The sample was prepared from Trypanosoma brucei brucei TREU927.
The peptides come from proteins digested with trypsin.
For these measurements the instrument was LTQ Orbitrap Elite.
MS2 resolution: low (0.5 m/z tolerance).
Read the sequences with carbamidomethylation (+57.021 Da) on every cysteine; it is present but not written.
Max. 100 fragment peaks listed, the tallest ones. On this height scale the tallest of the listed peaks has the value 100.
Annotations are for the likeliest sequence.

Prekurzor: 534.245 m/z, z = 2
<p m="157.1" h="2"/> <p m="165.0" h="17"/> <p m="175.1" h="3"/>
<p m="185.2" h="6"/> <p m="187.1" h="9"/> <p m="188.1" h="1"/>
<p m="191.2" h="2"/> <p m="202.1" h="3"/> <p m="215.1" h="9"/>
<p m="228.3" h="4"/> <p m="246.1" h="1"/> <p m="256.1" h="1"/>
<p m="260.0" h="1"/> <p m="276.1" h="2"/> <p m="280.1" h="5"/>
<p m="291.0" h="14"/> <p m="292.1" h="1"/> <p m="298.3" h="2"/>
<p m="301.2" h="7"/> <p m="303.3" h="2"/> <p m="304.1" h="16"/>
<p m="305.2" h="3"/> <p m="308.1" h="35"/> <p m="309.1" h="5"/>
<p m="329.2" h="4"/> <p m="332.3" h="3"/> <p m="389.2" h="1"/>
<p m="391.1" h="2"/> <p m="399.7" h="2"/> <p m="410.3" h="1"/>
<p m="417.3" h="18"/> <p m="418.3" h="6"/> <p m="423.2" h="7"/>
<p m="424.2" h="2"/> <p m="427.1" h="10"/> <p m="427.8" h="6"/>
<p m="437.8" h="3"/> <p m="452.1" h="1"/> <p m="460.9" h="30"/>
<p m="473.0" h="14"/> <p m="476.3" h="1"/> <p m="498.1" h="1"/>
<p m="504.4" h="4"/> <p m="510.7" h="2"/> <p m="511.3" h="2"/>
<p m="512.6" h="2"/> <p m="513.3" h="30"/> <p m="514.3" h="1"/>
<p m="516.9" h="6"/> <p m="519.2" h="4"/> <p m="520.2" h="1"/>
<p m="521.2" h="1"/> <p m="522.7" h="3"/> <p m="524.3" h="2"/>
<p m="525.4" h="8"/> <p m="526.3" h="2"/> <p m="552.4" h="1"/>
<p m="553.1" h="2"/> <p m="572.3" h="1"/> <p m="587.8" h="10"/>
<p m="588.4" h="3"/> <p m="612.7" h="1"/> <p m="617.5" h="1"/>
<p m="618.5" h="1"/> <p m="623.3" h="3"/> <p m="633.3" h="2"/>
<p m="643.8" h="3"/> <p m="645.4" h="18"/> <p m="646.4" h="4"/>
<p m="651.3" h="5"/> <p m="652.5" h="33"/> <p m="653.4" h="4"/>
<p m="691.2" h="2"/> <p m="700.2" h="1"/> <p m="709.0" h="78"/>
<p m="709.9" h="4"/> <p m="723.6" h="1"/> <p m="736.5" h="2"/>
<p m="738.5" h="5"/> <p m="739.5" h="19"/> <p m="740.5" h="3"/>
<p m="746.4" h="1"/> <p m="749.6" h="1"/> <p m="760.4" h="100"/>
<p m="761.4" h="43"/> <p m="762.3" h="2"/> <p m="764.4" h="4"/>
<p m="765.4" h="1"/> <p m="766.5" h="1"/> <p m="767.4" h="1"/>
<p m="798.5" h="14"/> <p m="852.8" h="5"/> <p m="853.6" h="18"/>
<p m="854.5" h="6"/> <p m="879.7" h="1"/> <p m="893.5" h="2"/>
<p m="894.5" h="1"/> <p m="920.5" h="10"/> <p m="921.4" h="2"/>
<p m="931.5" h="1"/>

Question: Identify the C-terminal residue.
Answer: That is arginine (R).

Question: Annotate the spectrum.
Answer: y1 (175.1), y2 (304.1), y3 (417.3), y5 (645.4), y6 (760.4), y7 (920.5), y7++ (460.9), b2 (308.1), b3 (423.2), b5 (651.3), b6 (764.4), y4-NH3 (513.3), b5-H2O (633.3), a2 (280.1), a5 (623.3), y3 iso1 (418.3), b3 iso1 (424.2), y4-NH3 iso1 (514.3), y5 iso1 (646.4), y6 iso1 (761.4), b6 iso1 (765.4), y7 iso1 (921.4)

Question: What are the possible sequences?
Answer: FCDDLIER
Probability: 0.99

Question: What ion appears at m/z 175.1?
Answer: Identity of m/z 175.1: y1 - the last residue (R), charge 1+.

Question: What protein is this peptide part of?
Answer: Uncharacterized protein (Tb11.02.3180, Q385L8), residues 433 to 440.